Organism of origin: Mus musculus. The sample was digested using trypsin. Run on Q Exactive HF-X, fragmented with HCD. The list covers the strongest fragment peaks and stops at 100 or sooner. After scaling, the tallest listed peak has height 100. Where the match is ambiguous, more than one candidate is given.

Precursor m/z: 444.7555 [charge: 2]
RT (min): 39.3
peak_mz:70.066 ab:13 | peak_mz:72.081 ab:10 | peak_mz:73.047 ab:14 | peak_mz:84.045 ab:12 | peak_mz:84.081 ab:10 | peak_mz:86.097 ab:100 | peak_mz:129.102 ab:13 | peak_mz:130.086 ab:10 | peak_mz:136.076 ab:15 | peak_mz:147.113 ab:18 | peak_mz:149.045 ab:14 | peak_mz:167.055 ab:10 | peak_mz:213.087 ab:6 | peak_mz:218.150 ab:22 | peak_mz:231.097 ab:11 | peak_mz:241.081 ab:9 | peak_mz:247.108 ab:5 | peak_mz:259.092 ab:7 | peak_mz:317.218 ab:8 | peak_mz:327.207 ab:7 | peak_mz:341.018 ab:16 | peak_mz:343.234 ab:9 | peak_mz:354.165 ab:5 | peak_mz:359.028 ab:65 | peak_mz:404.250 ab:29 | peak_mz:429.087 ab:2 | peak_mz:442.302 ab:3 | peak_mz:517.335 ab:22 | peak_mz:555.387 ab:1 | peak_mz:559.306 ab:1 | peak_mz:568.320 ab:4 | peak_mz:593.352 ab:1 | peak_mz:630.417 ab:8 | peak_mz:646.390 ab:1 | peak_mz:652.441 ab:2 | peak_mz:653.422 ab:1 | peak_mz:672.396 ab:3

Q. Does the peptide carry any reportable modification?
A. No, nothing to report.

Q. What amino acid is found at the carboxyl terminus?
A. K = lysine.

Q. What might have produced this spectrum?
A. EEILSVAK
Assignment confidence: secure, 99%
Competing matches: n/a

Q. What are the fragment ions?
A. imm L/I 86.10, y4 404.25, y5 517.34, y2 218.15, y1 147.11, y1-H2O 129.10, imm E-H2O 84.05, a2 231.10, imm K-NH3 84.08, y1-NH3 130.09, imm V 72.08, b2-H2O 241.08, y6 630.42, y3 317.22, b2 259.09, b3-H2O 354.17

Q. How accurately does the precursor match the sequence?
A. Referenced to the computed m/z of 444.7555, the error is +0.1 ppm.

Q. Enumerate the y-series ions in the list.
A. y1, y2, y3, y4, y5 and y6.